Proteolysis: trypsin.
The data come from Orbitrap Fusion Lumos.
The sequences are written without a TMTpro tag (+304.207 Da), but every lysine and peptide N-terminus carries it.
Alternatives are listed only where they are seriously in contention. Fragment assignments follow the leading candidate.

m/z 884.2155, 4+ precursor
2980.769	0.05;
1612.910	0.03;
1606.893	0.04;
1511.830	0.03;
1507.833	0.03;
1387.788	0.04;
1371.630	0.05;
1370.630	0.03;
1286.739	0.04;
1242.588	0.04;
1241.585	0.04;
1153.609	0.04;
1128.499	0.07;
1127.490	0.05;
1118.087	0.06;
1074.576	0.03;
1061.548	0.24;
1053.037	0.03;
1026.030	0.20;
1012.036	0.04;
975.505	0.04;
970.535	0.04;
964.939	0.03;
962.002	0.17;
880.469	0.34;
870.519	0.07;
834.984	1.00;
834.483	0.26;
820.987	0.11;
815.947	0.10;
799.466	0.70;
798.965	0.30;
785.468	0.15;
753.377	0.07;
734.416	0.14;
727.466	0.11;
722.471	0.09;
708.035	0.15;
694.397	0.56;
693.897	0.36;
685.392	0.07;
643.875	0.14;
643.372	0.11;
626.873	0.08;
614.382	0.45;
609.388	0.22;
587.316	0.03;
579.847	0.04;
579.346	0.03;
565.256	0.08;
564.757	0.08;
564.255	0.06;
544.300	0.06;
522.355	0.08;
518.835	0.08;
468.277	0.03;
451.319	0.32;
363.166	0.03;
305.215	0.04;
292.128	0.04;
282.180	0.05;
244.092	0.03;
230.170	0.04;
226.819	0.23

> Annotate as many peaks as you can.
451.319 (y1); 614.382 (y2); 727.466 (y3); 518.835 (b4^2+); 626.873 (b6^2+); 734.416 (b8^2+); 815.947 (b9^2+); 880.469 (b10^2+); 962.002 (b11^2+); 1026.030 (b12^2+); 1061.548 (b13^2+); 1118.087 (b14^2+); 1153.609 (b15^2+); 1053.037 (b13-NH3^2+); 244.092 (int(DGA)); 363.166 (int(YQA)); 305.215 (intact tag)

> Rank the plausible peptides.
EGLKSETNYEYQAIAEEDGAIYK
Confidence in the match: 0.99

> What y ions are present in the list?
y1, y2 and y3.

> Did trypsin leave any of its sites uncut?
1, located after K4.

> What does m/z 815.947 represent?
m/z 815.947 is labelled b9^2+, which refers to the first 9 residues (EGLKSETNY), charge 2+.